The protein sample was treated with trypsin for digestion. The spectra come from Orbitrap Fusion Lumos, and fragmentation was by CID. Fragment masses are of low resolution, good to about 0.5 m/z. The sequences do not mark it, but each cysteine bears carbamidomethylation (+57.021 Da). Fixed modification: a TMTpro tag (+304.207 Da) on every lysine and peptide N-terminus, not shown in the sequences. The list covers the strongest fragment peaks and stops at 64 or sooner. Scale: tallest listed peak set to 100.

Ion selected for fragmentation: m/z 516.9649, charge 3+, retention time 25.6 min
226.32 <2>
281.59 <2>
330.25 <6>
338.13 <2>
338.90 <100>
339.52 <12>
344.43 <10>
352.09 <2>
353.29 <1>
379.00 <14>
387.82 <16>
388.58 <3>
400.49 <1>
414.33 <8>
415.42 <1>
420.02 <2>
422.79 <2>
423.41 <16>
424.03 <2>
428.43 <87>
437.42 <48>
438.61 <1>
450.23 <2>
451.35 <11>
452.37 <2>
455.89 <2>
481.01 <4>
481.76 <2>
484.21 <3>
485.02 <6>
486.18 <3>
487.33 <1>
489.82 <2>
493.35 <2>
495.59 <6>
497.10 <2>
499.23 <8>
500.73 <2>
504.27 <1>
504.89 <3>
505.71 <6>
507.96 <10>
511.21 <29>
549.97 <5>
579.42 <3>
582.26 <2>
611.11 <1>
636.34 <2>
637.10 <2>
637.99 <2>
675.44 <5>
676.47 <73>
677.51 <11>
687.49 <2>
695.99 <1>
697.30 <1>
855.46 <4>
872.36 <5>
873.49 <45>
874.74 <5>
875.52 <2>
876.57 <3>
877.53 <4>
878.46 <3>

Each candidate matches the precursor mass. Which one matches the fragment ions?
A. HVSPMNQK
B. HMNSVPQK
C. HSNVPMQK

B - HMNSVPQK. Matched b and y ions stand at 7 for A, 13 for B and 7 for C.

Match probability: 95%
Assigned peaks:
mz,ion
338.90,y3 2+
344.43,b3 2+
379.00,b4-H2O 2+
387.82,b4 2+
414.33,a1
428.43,b5-H2O 2+
437.42,b5 2+
451.35,y1
452.37,y1 isotope
511.21,p-H2O 3+
549.97,b7 2+
579.42,y2
676.47,y3
677.51,y3 isotope
855.46,b5-H2O
873.49,b5